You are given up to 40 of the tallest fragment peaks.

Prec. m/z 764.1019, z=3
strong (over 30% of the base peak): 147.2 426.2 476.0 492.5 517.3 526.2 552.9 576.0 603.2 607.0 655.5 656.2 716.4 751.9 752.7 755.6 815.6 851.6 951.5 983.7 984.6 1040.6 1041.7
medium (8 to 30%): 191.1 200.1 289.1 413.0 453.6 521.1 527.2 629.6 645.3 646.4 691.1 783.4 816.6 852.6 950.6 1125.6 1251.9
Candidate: LDGRPAVAAVTAQGPAVSGLAVAAK (fairly confident, 90%)
Chemical formula: C100H172N30O31
Monoisotopic mass: 2289.2805 Da
Precursor error: +1.5 ppm
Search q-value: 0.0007
Precursor neutral mass: 2289.284 Da
Order not fixed by the main ion series: L1-A9, A12-Q13, P15-A16, G19-V22
Interpreted peaks: {"y8": 716.4, "y11(2+)": 492.5, "y12": 1040.6, "y9": 815.6, "y12+i": 1041.7, "b9": 851.6, "b12-H2O(2+)": 552.9, "b10(2+)": 476.0, "b11(2+)": 526.2, "y11": 983.7, "y1": 147.2, "b9(2+)": 426.2, "y12(2+)": 521.1, "b9+i": 852.6, "y7": 629.6, "y2-H2O": 200.1, "b10": 950.6, "y9+i": 816.6, "y3": 289.1, "b14-H2O(2+)": 645.3}

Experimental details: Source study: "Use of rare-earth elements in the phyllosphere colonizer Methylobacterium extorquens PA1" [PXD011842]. Species sampled: Methylorubrum extorquens PA1. Sample details: strain: PA1; material: bacterial cells. Cleaved with trypsin. Fragment spectra were generated by HCD and measured on Orbitrap Fusion. Fragments were measured at unit resolution, so match them within 0.5 m/z.